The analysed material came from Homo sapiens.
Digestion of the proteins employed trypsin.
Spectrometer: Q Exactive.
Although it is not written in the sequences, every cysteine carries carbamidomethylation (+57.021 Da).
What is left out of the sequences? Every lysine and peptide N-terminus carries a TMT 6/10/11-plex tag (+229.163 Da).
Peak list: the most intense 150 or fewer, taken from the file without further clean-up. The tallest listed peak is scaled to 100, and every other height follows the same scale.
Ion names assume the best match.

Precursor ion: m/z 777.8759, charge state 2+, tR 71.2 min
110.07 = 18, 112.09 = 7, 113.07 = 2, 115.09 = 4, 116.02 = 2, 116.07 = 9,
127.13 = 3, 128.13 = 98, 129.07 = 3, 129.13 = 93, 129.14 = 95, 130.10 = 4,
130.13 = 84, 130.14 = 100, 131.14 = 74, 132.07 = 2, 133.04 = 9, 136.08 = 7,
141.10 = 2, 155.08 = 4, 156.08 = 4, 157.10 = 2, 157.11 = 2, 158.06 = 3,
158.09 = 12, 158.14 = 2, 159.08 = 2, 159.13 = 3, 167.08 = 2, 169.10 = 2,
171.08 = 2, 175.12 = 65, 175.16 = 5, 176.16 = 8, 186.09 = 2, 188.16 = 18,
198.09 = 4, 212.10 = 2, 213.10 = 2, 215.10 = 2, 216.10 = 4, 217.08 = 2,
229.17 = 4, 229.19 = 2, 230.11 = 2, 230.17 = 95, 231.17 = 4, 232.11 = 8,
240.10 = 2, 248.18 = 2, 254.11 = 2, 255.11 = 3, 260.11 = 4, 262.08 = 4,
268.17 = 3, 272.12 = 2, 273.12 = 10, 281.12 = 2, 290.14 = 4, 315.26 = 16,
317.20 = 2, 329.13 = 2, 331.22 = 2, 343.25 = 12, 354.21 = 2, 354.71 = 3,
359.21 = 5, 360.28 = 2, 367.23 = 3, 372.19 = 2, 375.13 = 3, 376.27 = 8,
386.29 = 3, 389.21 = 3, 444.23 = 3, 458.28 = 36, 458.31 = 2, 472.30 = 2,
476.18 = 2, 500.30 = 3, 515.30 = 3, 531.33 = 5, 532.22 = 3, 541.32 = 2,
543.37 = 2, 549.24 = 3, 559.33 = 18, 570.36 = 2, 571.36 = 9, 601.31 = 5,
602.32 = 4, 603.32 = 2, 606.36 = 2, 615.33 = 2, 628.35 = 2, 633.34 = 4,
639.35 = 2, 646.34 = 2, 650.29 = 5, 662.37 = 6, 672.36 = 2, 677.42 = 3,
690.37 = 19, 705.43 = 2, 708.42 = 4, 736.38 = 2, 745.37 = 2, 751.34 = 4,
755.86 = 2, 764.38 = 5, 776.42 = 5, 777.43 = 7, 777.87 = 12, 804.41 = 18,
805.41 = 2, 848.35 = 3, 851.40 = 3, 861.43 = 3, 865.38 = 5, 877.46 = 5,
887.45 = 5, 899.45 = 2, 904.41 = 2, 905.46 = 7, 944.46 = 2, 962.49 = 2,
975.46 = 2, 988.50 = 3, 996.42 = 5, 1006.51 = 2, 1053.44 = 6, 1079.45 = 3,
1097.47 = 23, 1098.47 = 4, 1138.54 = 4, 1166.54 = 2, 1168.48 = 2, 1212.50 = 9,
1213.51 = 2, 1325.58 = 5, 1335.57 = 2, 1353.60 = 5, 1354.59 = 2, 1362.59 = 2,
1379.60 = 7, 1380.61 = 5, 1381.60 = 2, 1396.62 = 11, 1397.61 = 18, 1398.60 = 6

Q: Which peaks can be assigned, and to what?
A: imm. R-NH3 (112.09) | tag reporter (127.13) | tag reporter (128.13) | tag reporter (129.13) | tag reporter (129.14) | tag reporter (130.13) | tag reporter (130.14) | tag reporter (131.14) | imm. C(cam) (133.04) | y1-H2O (157.11) | y1-NH3 (158.09) | y1 (175.12) | int(NT-H2O) (198.09) | int(VD) (215.10) | int(NT) (216.10) | int(DT) (217.08) | whole tag (230.17) | whole tag M+1 (231.17) | int(CV-CO) (232.11) | int(CV) (260.11) | int(TC) (262.08) | y2-NH3 (273.12) | y2 (290.14) | a1 (315.26) | b1 (343.25) | y3-NH3 (372.19) | int(CVD) (375.13) | y3 (389.21) | b2 (458.28) | int(TCVD) (476.18) | a3 (531.33) | y4-NH3 (532.22) | b3-H2O (541.32) | y4 (549.24) | b3 (559.33) | y5 (650.29) | a4 (662.37) | b4-H2O (672.36) | b4 (690.37) | y6 (751.34) | a5 (776.42) | parent++ (777.87) | b5 (804.41) | b5 M+1 (805.41) | y7-NH3 (848.35) | y7 (865.38) | a6 (877.46) | b6-H2O (887.45) | b6 (905.46) | b7-H2O (988.50) | y8 (996.42) | b7 (1006.51) | y9-H2O (1079.45) | y9 (1097.47) | y9 M+1 (1098.47) | a8 (1138.54) | b8 (1166.54) | y10 (1212.50) | y10 M+1 (1213.51)

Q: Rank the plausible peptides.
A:
1) LDTMNTTCVDR [confident, 99%]

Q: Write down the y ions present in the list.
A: y1, y2, y3, y4, y5, y6, y7, y8, y9 and y10.

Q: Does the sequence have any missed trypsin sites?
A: No site was missed.